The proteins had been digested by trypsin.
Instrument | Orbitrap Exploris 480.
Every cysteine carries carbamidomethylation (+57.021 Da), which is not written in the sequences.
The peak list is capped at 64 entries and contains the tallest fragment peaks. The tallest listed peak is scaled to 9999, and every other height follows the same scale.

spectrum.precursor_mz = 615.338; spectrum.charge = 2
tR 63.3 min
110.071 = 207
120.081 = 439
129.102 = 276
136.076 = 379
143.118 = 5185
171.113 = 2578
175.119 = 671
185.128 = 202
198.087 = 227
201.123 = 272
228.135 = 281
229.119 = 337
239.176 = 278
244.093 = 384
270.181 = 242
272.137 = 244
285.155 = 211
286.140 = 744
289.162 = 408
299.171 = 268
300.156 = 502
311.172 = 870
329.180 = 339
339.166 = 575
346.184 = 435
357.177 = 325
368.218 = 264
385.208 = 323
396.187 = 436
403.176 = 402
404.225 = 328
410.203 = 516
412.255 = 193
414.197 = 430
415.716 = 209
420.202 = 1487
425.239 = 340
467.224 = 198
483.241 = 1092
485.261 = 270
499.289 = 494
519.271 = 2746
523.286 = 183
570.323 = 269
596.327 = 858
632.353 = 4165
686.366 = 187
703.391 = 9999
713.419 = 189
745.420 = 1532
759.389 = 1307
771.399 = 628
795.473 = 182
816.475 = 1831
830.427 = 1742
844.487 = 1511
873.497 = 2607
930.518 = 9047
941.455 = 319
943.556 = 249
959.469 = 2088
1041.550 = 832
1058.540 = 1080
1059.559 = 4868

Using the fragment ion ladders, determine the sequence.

For precursor m/z 615.338 and charge 2+: neutral mass 1228.661 Da.

The y series goes from the C-terminus, and its starting value is water plus a proton (19.018):
y1 175.119: +156.101 = R
y2 289.162: +114.043 = N
y3 420.202: +131.040 = M
y4 519.271: +99.069 = V
y5 632.353: +113.082 = L/I
y6 703.391: +71.038 = A
y7 816.475: +113.084 = L/I
y8 873.497: +57.022 = G
y9 930.518: +57.021 = G
y10 1059.559: +129.041 = E
What remains between the final y ion and the whole peptide (MH+)? 170.11 = a gap that could be A + V, or G + L/I

b series, N-terminal end first, starting from the mass of a proton (1.007):
b2 171.113: +170.106 = a gap that could be A + V, or G + L/I
b3 300.156: +129.043 = E
b4 357.177: +57.021 = G
b5 414.197: +57.020 = G

What the steps support is {170.106}EGGLALVMNR; they leave the rest open. Mass does not tell L from I, so L stands for either.

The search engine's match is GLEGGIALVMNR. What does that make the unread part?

170.106 = GL (calculated 170.106)
Its calculated mass is 1228.660 Da, and the precursor gives 1228.661.

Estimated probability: 0.99
Marked peaks: y6 703.391 | y9 930.518 | a2 143.118 | y10 1059.559 | y5 632.353 | y4 519.271 | y8 873.497 | b2 171.113 | y7 816.475 | y3 420.202 | y10-H2O 1041.550 | y1 175.119 | b4-H2O 339.166 | b3 300.156 | b5-H2O 396.187 | b5 414.197 | y2 289.162 | y3-NH3 403.176 | int EGG 244.093 | a4 329.180 | b4 357.177 | int GGI 228.135 | int GGIA 299.171 | y2-NH3 272.137 | int IA 185.128 | y6-NH3 686.366